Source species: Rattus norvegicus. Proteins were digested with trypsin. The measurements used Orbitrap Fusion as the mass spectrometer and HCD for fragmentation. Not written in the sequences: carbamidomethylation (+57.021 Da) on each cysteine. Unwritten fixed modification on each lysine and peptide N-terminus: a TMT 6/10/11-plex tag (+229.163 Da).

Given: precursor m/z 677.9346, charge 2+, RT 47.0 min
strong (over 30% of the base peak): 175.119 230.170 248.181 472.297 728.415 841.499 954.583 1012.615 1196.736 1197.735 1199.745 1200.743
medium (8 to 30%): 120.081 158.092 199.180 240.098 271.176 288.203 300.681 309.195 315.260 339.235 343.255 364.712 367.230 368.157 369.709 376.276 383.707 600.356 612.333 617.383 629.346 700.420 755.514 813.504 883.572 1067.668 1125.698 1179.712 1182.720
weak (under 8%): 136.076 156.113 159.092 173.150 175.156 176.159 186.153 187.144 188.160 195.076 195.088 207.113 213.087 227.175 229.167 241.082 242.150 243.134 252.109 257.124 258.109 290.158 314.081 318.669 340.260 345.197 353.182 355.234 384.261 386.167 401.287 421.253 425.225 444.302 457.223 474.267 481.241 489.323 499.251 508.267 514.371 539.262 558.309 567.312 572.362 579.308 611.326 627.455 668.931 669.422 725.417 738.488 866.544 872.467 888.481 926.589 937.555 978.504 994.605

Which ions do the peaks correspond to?
230.170 cleaved tag
728.415 b4+
841.499 b5+
175.119 y1+
954.583 b6+
1012.615 y8+
472.297 b2+
600.356 b3+
883.572 y7+
343.255 b1+
271.176 y2-NH3+
1067.668 b7+
315.260 a1+
813.504 a5+
240.098 internal EQ-H2O
288.203 y2+
700.420 a4+
158.092 y1-NH3+
368.157 internal EQQ-H2O
199.180 internal LL-CO
755.514 y6+
401.287 y3+
627.455 y5+
227.175 internal LL
444.302 a2+
514.371 y4+
386.167 internal EQQ
669.422 parent-NH3++
257.124 internal QQ
926.589 a6+
258.109 internal EQ
499.251 internal EQQL
384.261 y3-NH3+
668.931 parent-H2O++
937.555 b6-NH3+
572.362 a3+
994.605 y8-H2O+
738.488 y6-NH3+
866.544 y7-NH3+
242.150 internal QL
355.234 internal QLL
340.260 internal LLI

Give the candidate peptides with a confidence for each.
#1 LEQQLLILR	99%

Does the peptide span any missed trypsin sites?
No.

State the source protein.
Histone deacetylase (Hdac5, A0A8I6G4R8), residues 152 to 160.